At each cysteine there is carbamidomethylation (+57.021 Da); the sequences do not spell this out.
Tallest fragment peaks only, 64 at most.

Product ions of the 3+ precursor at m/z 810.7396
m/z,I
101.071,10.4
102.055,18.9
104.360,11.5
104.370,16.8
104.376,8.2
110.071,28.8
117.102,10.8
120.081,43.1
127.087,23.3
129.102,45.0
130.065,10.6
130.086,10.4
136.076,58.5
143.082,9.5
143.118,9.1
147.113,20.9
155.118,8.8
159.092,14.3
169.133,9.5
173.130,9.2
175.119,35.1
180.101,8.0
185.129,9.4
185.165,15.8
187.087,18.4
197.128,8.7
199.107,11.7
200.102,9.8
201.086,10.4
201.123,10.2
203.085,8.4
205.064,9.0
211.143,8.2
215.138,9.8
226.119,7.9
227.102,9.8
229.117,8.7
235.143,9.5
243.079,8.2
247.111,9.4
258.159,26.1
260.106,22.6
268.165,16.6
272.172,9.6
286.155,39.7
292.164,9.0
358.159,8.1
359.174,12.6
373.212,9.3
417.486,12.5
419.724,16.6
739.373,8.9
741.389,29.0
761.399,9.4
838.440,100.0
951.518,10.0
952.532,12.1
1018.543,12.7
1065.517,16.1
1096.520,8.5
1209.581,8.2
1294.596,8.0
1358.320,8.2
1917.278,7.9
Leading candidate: VWVYKGDM[+15.9949]LANGELPPEAATPR (very likely)
Mods: oxidation on M8
Formula: C109H168N28O33S
Error: -3.3 ppm
Share of listed intensity explained: 35%
Backbone bonds with an ion: 6 of 21
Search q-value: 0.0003
Source protein: Small ribosomal subunit protein uS3 (rpsC, Q7WRB9)
Residues: 200-221
Annotated peaks: 175.12 = y1 | 272.17 = y2 | 741.39 = y7 | 838.44 = y8 | 419.72 = y8^2 | 951.52 = y9 | 286.16 = b2 | 258.16 = a2 | 102.06 = imm(E) | 136.08 = imm(Y) | 159.09 = imm(W)

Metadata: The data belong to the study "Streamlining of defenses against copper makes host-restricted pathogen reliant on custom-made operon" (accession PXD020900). The sample derives from Bordetella bronchiseptica. Sample conditions: material: cells; medium: Stainer-Scholte medium. The proteins underwent trypsin digestion. Spectra from Q Exactive.